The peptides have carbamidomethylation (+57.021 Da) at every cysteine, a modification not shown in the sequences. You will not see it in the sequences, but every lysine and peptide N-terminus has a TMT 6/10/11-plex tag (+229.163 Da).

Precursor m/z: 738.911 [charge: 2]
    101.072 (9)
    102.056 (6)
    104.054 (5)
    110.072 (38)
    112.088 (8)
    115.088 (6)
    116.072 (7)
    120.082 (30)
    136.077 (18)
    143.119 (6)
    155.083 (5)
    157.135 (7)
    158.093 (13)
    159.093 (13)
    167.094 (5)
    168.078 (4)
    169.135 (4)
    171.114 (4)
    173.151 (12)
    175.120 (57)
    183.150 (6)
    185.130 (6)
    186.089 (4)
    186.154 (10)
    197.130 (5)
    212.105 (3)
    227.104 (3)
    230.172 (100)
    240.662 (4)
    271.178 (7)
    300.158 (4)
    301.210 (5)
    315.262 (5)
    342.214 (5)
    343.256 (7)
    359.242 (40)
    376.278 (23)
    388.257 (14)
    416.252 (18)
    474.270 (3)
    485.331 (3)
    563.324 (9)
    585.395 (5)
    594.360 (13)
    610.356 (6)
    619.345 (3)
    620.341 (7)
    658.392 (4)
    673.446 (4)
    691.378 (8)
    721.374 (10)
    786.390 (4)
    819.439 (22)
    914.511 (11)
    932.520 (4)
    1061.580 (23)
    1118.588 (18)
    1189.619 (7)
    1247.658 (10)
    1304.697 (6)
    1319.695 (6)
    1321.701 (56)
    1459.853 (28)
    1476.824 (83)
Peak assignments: 175.120 (y1 +R); 359.242 (y3 +AI); 474.270 (y4 +D); 658.392 (y6 +LA); 914.511 (y9 +GAQ); 1061.580 (y10 +F); 416.252 (b1 +W); 563.324 (b2 +F); 620.341 (b3 +G); 691.378 (b4 +A); 819.439 (b5 +Q); 932.520 (b6 +L); 1118.588 (b8 +AD); 1189.619 (b9 +A); 158.093 (y1-17); 271.178 (y2-17); 342.214 (y3-17); 388.257 (a1); 1476.824 (parent); 300.158 (internal-LAD); 101.072 (imm. Q); 112.088 (imm. R-17); 120.082 (imm. F); 159.093 (imm. W); 230.172 (cleaved tag)
Assignment: WFGAQLADAIR [99%]
Elemental formula: C66[13C]4H106N17[15N]O17
Calculated mass: 1475.8088 Da
Backbone bonds with an ion: 10 of 10
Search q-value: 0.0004
Protein: 16S rRNA (Cytosine(967)-C(5))-methyltransferase RsmB (sun2, Q0K5G8)
Residues: 409-419
Species: Cupriavidus necator
Stretches of unproven order: none

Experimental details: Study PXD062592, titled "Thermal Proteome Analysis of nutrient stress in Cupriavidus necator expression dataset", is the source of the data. The sample was prepared from Cupriavidus necator H16. Experimental condition: strain: H16; material: cells. Protein cleavage by trypsin. MS/MS acquired on Q Exactive. Peaks come from MaxQuant's processed lists, in which most multiply charged fragments are given as 1+.